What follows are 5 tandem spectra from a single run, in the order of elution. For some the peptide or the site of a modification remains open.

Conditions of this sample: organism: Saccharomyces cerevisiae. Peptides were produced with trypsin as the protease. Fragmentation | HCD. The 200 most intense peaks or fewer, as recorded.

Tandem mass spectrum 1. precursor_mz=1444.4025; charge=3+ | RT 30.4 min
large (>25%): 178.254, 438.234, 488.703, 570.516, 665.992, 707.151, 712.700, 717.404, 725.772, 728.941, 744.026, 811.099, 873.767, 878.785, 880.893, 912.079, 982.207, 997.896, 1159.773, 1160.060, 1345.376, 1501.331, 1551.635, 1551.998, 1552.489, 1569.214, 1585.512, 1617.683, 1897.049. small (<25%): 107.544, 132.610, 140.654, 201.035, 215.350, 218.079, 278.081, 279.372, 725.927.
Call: no peptide assigned

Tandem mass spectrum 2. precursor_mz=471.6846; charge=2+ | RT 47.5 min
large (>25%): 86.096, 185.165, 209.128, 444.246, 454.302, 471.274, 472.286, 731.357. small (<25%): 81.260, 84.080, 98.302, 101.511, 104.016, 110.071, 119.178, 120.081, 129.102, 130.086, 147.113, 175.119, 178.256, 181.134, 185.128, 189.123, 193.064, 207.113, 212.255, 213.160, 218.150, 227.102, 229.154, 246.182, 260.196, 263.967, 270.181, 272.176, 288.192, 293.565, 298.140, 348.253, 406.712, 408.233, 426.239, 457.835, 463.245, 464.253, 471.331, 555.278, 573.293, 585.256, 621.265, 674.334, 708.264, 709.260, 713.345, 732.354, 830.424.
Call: no confident match

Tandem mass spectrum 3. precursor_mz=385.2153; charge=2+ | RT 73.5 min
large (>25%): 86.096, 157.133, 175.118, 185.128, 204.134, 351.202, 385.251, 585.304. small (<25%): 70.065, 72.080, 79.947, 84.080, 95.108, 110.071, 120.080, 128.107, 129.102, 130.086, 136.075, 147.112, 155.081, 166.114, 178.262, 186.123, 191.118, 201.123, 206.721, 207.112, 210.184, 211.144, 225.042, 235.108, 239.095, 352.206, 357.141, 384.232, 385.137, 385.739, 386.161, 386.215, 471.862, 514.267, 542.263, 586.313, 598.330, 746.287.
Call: ALAYFGK, 90%
Assigned peaks: 147.112 is y1; 204.134 is y2; 351.202 is y3; 514.267 is y4; 585.304 is y5; 185.128 is b2; 129.102 is y1-H2O; 130.086 is y1-NH3; 186.123 is y2-H2O; 157.133 is a2; 207.112 is internal AY-CO; 235.108 is internal AY; 84.080 is Imm-K-NH3; 86.096 is Imm-L/I; 120.080 is Imm-F; 136.075 is Imm-Y; 352.206 is y3 M+1

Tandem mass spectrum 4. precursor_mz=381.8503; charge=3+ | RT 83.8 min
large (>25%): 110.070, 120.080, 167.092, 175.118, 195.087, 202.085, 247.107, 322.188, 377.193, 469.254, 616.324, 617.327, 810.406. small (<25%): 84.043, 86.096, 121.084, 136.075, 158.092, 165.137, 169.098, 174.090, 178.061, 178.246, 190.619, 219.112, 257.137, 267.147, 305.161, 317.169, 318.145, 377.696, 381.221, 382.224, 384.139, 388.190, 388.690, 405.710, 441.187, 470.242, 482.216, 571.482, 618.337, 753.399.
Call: unidentified

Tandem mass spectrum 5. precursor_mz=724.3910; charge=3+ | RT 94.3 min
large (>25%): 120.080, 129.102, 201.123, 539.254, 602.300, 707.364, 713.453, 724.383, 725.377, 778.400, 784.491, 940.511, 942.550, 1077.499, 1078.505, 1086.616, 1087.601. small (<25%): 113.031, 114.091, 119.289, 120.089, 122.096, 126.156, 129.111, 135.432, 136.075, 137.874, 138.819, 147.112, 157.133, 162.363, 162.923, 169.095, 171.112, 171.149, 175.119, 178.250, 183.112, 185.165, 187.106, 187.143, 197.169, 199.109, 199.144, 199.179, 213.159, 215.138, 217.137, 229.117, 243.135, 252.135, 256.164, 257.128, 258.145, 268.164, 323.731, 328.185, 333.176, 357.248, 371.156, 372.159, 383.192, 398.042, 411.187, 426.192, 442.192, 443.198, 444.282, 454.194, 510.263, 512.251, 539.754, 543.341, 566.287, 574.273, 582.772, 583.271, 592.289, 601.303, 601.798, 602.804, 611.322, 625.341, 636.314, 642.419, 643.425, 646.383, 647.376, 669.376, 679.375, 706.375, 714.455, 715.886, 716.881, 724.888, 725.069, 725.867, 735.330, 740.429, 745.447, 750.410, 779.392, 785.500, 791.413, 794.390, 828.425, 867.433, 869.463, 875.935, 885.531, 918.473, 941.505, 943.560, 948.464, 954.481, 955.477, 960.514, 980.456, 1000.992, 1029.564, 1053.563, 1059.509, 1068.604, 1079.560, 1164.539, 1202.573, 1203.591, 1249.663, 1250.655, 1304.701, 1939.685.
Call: VTHEVIAPATVVYSSEDLLK, 80%
Assigned peaks: 147.112 is y1; 187.143 is y3(2+); 791.413 is y7; 954.481 is y8; 201.123 is b2; 566.287 is b5; 679.375 is b6; 750.410 is b7; 129.102 is y1-H2O; 183.112 is b2-H2O; 136.075 is Imm-Y; 955.477 is y8 M+1
Apparently also in the isolation window: AKQGELLEAFGSGTAAVVSPIK [z=3] - 357.248 is y3; 444.282 is y4; 642.419 is y6; 713.453 is y7; 740.429 is b7; 784.491 is y8; 885.531 is y9; 940.511 is b9; 1086.616 is y12